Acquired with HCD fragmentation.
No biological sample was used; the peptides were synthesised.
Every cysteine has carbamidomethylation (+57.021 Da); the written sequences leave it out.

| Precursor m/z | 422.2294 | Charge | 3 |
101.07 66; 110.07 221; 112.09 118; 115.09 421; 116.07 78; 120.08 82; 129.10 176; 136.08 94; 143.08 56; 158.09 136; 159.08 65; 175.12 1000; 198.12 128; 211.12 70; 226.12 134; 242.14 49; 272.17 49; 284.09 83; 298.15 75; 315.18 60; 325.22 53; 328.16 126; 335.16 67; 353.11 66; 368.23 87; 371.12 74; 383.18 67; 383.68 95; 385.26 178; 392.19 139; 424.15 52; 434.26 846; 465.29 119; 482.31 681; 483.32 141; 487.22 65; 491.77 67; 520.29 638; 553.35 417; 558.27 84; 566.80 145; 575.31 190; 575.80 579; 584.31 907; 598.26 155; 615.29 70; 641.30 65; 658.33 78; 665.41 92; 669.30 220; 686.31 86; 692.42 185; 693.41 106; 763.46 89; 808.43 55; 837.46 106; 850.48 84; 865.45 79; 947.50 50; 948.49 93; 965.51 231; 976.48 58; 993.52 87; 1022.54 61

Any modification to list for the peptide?
No, there is none to report.

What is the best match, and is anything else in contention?
PQGDSARAPPLR (confidence 99%)

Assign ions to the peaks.
y1+ 175.12 | y3+ 385.26 | y4+ 482.31 | y5+ 553.35 | y8++ 434.26 | y9++ 491.77 | y10++ 520.29 | y11++ 584.31 | b2+ 226.12 | b8++ 392.19 | y1-NH3+ 158.09 | y3-NH3+ 368.23 | y4-NH3+ 465.29 | y6-NH3+ 692.42 | y7-NH3+ 763.46 | y8-NH3+ 850.48 | y9-NH3+ 965.51 | y10-NH3+ 1022.54 | y11-H2O++ 575.31 | y11-NH3++ 575.80 | b8-H2O++ 383.18 | b8-NH3++ 383.68 | a2+ 198.12 | internal SA 159.08 | internal SAR 315.18 | immonium Q 101.07 | immonium R-NH3 112.09

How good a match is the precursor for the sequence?
Calculated m/z 422.2301 implies an error of -1.6 ppm.